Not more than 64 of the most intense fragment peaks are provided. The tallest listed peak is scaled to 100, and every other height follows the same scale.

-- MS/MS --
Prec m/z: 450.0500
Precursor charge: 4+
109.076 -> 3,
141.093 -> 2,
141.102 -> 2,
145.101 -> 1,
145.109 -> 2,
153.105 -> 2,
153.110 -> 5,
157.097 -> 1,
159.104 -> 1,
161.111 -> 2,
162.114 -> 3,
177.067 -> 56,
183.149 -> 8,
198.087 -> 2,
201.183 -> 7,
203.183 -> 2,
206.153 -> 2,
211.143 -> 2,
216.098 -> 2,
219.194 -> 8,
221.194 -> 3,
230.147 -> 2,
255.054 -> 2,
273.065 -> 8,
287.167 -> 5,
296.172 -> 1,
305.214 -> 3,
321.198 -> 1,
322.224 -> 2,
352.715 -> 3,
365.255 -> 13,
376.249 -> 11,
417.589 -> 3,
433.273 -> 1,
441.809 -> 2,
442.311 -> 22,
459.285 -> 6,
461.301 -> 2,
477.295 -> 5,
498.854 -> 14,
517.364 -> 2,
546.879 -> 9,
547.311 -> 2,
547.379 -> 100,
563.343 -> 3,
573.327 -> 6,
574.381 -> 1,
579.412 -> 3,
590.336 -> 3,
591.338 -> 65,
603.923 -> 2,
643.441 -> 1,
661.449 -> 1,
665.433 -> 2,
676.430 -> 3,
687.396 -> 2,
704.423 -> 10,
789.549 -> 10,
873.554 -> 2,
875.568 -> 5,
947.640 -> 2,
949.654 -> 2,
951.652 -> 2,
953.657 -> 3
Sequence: (itraq8)-ATNLPIK(itraq8)K(itraq8)
ID confidence: 0.99
PTMs: an iTRAQ 8-plex tag on the N-terminus, an iTRAQ 8-plex tag on K7 and an iTRAQ 8-plex tag on K8; Error: +3.2 ppm; Intensity explained: 61%; Backbone bonds with an ion: 6 of 7; Neutral mass: 1796.171 Da; Residues whose order the peaks leave open: none
Matched peaks: y2++ +K(itraq8)K(itraq8) = 442.311, y3++ +I = 498.854, y4++ +P = 547.379, y4+++ = 365.255, y5++ +L = 603.923, b1 +(itraq8)-A = 376.249, b2 +T = 477.295, b3 +N = 591.338, b4 +L = 704.423, b2-H2O = 459.285, b3-H2O = 573.327, b4-NH3 = 687.396, a3 = 563.343, a4 = 676.430, int LP-CO = 183.149, int TN-H2O = 198.087, int LP = 211.143, int TN = 216.098, int PIK(itraq8) = 643.441, whole tag = 305.214

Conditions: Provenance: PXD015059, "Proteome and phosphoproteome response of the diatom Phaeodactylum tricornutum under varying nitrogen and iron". Source organism: Phaeodactylum tricornutum. Sample conditions: material: cells; fraction: fraction 2. Source instrument: LTQ Orbitrap Velos.